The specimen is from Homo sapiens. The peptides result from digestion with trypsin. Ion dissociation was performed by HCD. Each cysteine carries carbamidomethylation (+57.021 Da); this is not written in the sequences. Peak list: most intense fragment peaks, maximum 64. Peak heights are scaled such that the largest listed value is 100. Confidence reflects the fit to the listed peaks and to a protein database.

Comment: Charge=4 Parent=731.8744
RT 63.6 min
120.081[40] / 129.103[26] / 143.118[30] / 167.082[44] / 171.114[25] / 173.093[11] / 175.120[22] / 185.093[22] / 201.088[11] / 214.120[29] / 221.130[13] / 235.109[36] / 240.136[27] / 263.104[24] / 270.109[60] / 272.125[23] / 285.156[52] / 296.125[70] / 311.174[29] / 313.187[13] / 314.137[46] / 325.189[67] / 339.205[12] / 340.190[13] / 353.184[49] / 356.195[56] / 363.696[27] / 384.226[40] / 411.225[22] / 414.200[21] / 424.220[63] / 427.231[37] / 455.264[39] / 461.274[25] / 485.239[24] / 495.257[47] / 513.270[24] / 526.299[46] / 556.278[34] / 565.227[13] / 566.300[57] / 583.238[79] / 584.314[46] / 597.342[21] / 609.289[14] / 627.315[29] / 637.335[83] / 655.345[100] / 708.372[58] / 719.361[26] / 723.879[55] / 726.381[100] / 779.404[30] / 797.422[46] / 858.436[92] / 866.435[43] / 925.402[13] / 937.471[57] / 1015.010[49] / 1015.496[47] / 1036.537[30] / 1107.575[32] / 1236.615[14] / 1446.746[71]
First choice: EAAVAAAAAAVPSEPGDPLEAVAFEEKEGK (confidence 99%)
Formula: C128H202N32O46; Precursor mass error: +8.0 ppm; Bonds covered: 16 of 29; Source protein: Tyrosine 3-monooxygenase (TH, P07101); Protein's organism: Homo sapiens; Measured neutral mass: 2923.468 Da
Annotation:
120.081[40] <Imm-F> / 129.103[26] <y1-H2O> / 143.118[30] <int. AV-CO> / 167.082[44] <int. PS-H2O> / 171.114[25] <int. AV> / 173.093[11] <a2> / 175.120[22] <?> / 185.093[22] <int. PS> / 201.088[11] <b2> / 214.120[29] <int. AAA> / 221.130[13] <?> / 235.109[36] <?> / 240.136[27] <?> / 263.104[24] <?> / 270.109[60] <int. PGD> / 272.125[23] <b3> / 285.156[52] <int. AAAA> / 296.125[70] <int. PSE-H2O> / 311.174[29] <?> / 313.187[13] <int. AAVA> / 314.137[46] <int. PSE> / 325.189[67] <?> / 339.205[12] <int. AAVP> / 340.190[13] <int. PLE> / 353.184[49] <b4-H2O> / 356.195[56] <?> / 363.696[27] <?> / 384.226[40] <?> / 411.225[22] <int. PLEA> / 414.200[21] <?> / 424.220[63] <b5-H2O> / 427.231[37] <?> / 455.264[39] <?> / 461.274[25] <y4> / 485.239[24] <?> / 495.257[47] <b6-H2O> / 513.270[24] <b6> / 526.299[46] <?> / 556.278[34] <?> / 565.227[13] <?> / 566.300[57] <b7-H2O> / 583.238[79] <int. PSEPGD> / 584.314[46] <b7> / 597.342[21] <?> / 609.289[14] <int. PGDPLE> / 627.315[29] <?> / 637.335[83] <b8-H2O> / 655.345[100] <b8> / 708.372[58] <b9-H2O> / 719.361[26] <y6> / 723.879[55] <y13²⁺> / 726.381[100] <b9> / 779.404[30] <b10-H2O> / 797.422[46] <b10> / 858.436[92] <y16²⁺> / 866.435[43] <y7> / 925.402[13] <?> / 937.471[57] <y8> / 1015.010[49] <?> / 1015.496[47] <?> / 1036.537[30] <y9> / 1107.575[32] <y10> / 1236.615[14] <y11> / 1446.746[71] <y13>